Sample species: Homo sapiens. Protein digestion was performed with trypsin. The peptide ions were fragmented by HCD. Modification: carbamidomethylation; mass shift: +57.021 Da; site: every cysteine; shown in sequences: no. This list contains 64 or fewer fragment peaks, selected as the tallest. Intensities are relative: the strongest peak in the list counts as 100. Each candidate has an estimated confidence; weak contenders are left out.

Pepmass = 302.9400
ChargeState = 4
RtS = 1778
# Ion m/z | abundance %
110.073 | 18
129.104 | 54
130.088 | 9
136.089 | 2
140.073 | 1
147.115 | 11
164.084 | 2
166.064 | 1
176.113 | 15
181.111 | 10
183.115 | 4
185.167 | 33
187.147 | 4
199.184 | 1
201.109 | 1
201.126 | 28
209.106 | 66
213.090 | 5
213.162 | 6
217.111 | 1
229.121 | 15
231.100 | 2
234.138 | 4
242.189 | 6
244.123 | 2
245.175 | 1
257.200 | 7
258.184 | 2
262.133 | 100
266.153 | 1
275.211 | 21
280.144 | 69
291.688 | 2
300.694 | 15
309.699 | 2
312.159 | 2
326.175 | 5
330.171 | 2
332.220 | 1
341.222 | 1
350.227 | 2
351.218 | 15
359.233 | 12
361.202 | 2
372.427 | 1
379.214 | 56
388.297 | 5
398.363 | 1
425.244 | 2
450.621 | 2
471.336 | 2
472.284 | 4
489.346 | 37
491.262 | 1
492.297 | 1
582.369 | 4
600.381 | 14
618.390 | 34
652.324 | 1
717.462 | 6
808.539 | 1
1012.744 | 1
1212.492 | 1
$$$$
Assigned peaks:
147.115	y1 +K
275.211	y2 +K
388.297	y3 +I
489.346	y4 +T
245.175	y4^2
618.390	y5 +E
309.699	y5^2
717.462	y6 +V
359.233	y6^2
209.106	b2 +HA
280.144	b3 +A
379.214	b4 +V
492.297	b5 +L
129.104	y1-H2O
130.088	y1-NH3
257.200	y2-H2O
258.184	y2-NH3
471.336	y4-H2O
600.381	y5-H2O
300.694	y5-H2O^2
350.227	y6-H2O^2
262.133	b3-H2O
361.202	b4-H2O
181.111	a2
351.218	a4
185.167	int VL-CO
201.126	int VE-CO
213.090	int ET-H2O
213.162	int VL
229.121	int VE
231.100	int ET
242.189	int IK
312.159	int VET-H2O
330.171	int VET
472.284	int ETIK
110.073	imm(H)
Sequences that fit: {"HAAVLVETIKK": "high, 99%"}
Formula: C55H97N15O15
Theoretical neutral mass: 1207.7289 Da
Error: +1.7 ppm
Intensity explained: 91%
Backbone bonds with an ion: 9 of 10
Species: Homo sapiens
Precursor neutral mass: 1207.731 Da
Residues the ladder does not order: H1-A2